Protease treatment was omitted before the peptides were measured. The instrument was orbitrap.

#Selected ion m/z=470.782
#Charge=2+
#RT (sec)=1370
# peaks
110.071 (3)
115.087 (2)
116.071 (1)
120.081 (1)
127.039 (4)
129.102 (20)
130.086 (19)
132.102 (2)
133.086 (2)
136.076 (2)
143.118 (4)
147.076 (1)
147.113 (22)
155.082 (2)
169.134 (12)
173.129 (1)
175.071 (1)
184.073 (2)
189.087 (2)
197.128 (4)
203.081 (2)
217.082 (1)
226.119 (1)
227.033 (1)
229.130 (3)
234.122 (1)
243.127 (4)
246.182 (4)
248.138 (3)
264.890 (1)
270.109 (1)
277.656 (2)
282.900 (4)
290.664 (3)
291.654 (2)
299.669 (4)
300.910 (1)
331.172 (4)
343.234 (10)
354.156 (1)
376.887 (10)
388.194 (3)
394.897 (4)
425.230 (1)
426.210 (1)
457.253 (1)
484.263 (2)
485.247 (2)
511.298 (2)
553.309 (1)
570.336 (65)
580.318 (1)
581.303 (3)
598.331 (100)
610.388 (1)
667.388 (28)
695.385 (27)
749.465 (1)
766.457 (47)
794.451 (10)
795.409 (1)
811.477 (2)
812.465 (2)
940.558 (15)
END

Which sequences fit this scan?
SSRGPLPVK
Probability correct: 0.99

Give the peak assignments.
y1-H2O = 129.102, y1-NH3 = 130.086, a2 = 147.076, y1 = 147.113, int. GP = 155.082, int. PV-CO = 169.134, b2 = 175.071, int. PV = 197.128, b5-H2O++ = 234.122, b5++ = 243.127, y2 = 246.182, b6-H2O++ = 290.664, b6++ = 299.669, b3 = 331.172, y3 = 343.234, b4 = 388.194, a5 = 457.253, b5 = 485.247, a6 = 570.336, b6-H2O = 580.318, b6-NH3 = 581.303, b6 = 598.331, y6 = 610.388, a7 = 667.388, b7 = 695.385, y7-NH3 = 749.465, a8 = 766.457, b8 = 794.451, precursor = 940.558

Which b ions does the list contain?
b2, b3, b4, b5, b6, b7 and b8.